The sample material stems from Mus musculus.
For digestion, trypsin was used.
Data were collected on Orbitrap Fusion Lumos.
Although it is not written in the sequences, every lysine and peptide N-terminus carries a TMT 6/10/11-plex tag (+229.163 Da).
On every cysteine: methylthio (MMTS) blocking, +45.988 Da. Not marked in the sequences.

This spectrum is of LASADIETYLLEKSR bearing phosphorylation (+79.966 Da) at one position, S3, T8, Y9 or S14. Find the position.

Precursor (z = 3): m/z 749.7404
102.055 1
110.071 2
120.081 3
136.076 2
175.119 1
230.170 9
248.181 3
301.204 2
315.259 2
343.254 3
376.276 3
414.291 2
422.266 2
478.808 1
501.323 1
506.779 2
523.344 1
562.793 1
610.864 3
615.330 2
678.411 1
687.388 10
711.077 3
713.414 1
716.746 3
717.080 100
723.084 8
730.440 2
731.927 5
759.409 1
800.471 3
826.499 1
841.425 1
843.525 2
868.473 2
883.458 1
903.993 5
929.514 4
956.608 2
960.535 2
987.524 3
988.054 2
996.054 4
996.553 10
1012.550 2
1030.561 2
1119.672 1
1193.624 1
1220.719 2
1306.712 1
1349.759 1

S14 is the site: LASADIETYLLEKS(+79.97)R. For b9 at 1193.624 and b10 at 1306.712, S14 gives a match and placement on Y9 gives none. Evidence: b8 at 1030.561, b9 at 1193.624 and b10 at 1306.712. Fits S14. Does not fit T8. A modification at S14 accounts for b5 at 687.388, b6 at 800.471 and b7 at 929.514, whereas one at S3 does not.

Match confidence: very strong, 99%
Annotated peaks:
mz,ion
102.055,E immonium
136.076,Y immonium
175.119,y1
230.170,whole tag
301.204,y3-H3PO4++
315.259,a1
343.254,b1
414.291,b2
422.266,y5-H3PO4++
478.808,y6-H3PO4++
501.323,b3
610.864,y8-H3PO4++
687.388,b5
717.080,prec-H3PO4+++
730.440,y4-H3PO4
731.927,y10-H3PO4++
800.471,b6
843.525,y5-H3PO4
868.473,y13-H3PO4++
903.993,y14-H3PO4++
929.514,b7
956.608,y6-H3PO4
988.054,b14-H3PO4++
1012.550,b8-H2O
1030.561,b8
1119.672,y7-H3PO4
1193.624,b9
1220.719,y8-H3PO4
1306.712,b10
1349.759,y9-H3PO4